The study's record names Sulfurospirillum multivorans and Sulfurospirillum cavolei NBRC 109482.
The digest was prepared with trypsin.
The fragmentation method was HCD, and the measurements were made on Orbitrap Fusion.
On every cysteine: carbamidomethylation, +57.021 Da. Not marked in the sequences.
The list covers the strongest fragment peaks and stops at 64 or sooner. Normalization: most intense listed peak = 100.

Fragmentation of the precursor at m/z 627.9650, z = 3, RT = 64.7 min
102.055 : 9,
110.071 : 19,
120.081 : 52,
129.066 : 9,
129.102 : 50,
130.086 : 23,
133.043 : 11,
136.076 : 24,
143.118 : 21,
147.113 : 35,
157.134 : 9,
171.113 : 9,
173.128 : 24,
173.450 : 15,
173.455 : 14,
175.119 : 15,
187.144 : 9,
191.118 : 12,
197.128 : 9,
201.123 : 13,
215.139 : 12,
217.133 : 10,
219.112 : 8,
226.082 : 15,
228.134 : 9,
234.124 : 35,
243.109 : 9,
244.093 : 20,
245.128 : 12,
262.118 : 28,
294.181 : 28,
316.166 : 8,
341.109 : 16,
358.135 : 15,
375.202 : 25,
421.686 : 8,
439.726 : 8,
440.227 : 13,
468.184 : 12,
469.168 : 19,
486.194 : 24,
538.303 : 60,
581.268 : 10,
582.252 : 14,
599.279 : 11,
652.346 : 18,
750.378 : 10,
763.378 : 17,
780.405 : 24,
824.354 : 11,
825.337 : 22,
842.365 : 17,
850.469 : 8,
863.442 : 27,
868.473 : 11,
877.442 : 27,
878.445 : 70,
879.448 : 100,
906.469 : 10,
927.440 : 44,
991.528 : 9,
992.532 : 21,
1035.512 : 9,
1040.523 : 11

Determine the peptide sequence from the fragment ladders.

With m/z 627.9650 and charge 3+, the precursor has a neutral mass of 1880.873 Da.

y ladder (C-terminus first), start = water + proton (19.018):
y1 147.113: +128.095 = K
y2 294.181: +147.068 = F
y4 538.303: +244.122 = a gap (could be F + P, or L/I + M, in either order)
y5 652.346: +114.043 = N
y6 780.405: +128.059 = Q
y7 927.440: +147.035 = M(+15.99)
y8 1040.523: +113.083 = L/I
From the last y ion up to MH+: 841.36 = a gap, not read here

b series read N-terminus first; origin at a proton (1.007):
b2 243.109: +242.102 = a gap (could be N + Q, in either order)
b3 358.135: +115.026 = D
b4 486.194: +128.059 = Q
b5 599.279: +113.085 = L/I
b7 842.365: +243.086 = a gap (could be D + Q, or E + N, or G + W, in either order)

Partial sequence: <242.102>DQL<243.086>LM(ox)QN<244.122>FK. L stands for leucine or isoleucine, which have the same mass.

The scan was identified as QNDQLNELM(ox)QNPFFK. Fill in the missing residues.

- QN: calculated 242.102, observed 242.102
- NE: calculated 243.086, observed 243.086
- PF: calculated 244.121, observed 244.122
Whole peptide: calculated 1880.873 Da, measured 1880.873.

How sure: 0.99
Assignments: 147.113 y1; 294.181 y2; 538.303 y4; 652.346 y5; 780.405 y6; 927.440 y7; 1040.523 y8; 243.109 b2; 358.135 b3; 486.194 b4; 599.279 b5; 842.365 b7; 129.102 y1-18; 130.086 y1-17; 763.378 y6-17; 863.442 y7-64; 226.082 b2-17; 341.109 b3-17; 468.184 b4-18; 469.168 b4-17; 581.268 b5-18; 582.252 b5-17; 824.354 b7-18; 825.337 b7-17; 102.055 E immonium; 120.081 F immonium